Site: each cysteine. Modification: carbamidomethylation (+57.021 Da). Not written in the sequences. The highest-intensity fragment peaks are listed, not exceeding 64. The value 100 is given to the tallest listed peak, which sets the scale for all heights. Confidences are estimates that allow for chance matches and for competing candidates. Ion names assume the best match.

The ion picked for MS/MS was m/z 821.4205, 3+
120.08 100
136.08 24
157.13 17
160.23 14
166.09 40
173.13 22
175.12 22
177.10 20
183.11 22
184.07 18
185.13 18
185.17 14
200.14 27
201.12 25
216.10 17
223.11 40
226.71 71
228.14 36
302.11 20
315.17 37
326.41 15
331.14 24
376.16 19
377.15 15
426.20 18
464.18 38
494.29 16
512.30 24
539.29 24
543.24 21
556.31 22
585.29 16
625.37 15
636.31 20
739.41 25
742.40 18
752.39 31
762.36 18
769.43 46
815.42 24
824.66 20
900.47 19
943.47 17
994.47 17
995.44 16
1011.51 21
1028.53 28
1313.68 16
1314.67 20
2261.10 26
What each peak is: y1 166.09, y2 223.11, b2 185.13, b6 556.31, b8 769.43, b9 900.47, b10 1028.53, b13 1313.68, y4-18 376.16, y4-17 377.15, y5-17 464.18, y22-17 2261.10, b5-17 426.20, b6-17 539.29, b8-17 752.39, b10-17 1011.51, a2 157.13, parent-18^3 815.42, int(SI-28) 173.13, int(SI-18) 183.11, int(IN-28) 200.14, int(SI) 201.12, int(QS) 216.10, int(IN) 228.14, int(SIN) 315.17, Imm-F 120.08
Leading candidate: LANSGINVMQVADLQSINISGNGF 90%
Chemical formula: C105H172N30O36S | Precursor mass error: +5.1 ppm | Cleavages seen: 8 of 23 | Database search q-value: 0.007 | Protein: Transcription factor Sp1 (SP1, P08047) | Taxon: Homo sapiens | Precursor neutral mass: 2461.240 Da | Residues whose order the peaks leave open: L1-A2, N3-I6, N7-V8, V11-D13, L14-N22

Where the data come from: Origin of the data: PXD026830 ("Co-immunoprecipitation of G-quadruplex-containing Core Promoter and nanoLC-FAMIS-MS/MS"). Organism(s): Homo sapiens. Sample details: strain: HEK293T; material: nuclear extract; extract: pull-down with biotinylated G4-containing core promoter DNA; treatment: vehicle (DMSO). The enzyme used for digestion was trypsin. Setup: Orbitrap Exploris 480, HCD.